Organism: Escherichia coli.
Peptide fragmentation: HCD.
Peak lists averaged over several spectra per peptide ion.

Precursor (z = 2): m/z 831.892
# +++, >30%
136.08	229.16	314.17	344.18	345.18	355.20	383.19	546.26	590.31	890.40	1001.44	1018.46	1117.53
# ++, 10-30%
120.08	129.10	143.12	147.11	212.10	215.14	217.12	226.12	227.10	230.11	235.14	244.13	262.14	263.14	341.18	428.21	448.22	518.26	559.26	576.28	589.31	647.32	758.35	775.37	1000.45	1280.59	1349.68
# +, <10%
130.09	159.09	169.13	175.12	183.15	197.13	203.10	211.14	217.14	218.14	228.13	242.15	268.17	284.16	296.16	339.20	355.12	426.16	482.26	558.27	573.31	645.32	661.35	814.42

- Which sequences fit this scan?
  #1 Q[Gln->pyro-Glu]TGLYVQDQAQWDK, 99%

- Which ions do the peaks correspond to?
  y1 at 147.11; y2 at 262.14; y3 at 448.22; y4 at 576.28; y5 at 647.32; y6 at 775.37; y7 at 890.40; y8 at 1018.46; y9 at 1117.53; y10 at 1280.59; b4 at 383.19; b5 at 546.26; b6 at 645.32; y1-H2O at 129.10; y1-NH3 at 130.09; y2-H2O at 244.13; y4-H2O at 558.27; y6-NH3 at 758.35; y8-H2O at 1000.45; y8-NH3 at 1001.44; a4 at 355.20; a5 at 518.26; int VQ at 228.13; int YV-CO at 235.14; int YV at 263.14; Imm-Y at 136.08; Imm-W at 159.09

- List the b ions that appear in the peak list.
  b4, b5 and b6.

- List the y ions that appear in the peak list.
  y1, y2, y3, y4, y5, y6, y7, y8, y9 and y10.

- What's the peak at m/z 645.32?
  The peak at m/z 645.32 is assigned to b6, which represents the first 6 residues (QTGLYV), charge 1+.